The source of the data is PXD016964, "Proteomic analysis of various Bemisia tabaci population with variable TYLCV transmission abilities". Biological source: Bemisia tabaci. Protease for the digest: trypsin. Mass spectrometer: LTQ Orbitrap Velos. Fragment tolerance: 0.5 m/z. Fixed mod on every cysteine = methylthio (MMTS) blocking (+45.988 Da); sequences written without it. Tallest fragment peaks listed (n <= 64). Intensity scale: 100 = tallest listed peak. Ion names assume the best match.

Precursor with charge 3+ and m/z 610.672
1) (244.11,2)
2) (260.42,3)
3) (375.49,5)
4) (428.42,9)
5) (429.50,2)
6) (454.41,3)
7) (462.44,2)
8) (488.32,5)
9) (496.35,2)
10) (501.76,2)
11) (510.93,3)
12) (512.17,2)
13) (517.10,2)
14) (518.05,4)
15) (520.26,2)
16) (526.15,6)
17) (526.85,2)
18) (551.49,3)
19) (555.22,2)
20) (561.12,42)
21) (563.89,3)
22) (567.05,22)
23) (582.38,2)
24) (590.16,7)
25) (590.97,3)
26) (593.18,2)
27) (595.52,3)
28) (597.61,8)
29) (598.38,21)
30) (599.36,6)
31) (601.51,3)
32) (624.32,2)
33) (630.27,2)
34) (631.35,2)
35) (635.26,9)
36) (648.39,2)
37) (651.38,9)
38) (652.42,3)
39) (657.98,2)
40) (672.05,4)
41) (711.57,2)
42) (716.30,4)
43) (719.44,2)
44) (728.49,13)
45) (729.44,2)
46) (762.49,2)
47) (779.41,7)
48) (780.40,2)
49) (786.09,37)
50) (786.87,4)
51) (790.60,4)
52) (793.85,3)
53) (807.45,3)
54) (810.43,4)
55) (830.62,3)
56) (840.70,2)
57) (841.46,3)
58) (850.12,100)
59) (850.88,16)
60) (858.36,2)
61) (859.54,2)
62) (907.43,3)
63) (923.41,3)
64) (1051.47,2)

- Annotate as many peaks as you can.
  488.32 = y4, 651.38 = y5 +Y, 779.41 = y6 +Q, 907.43 = y7 +Q, 510.93 = y8++ +L, 830.62 = y14++, 428.42 = b4, 598.38 = b6 +GL, 810.43 = b8 +PD, 672.05 = b12++, 728.49 = b13++ +L, 786.09 = b14++ +D, 850.12 = b15++ +K, 567.05 = b15+++, 561.12 = b15-H2O+++, 429.50 = b4 13C, 599.36 = b6 13C, 652.42 = y5 13C, 780.40 = y6 13C

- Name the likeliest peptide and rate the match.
  GLKEGLPDLQQYLDKL
Confidence in the match: high, 99%

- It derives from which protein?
  Elongation factor 2 (BEMITA_LOCUS321, A0A7S5LK64), residues 829 to 844.

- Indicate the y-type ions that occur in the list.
  y4, y5, y6, y7, y8 and y14.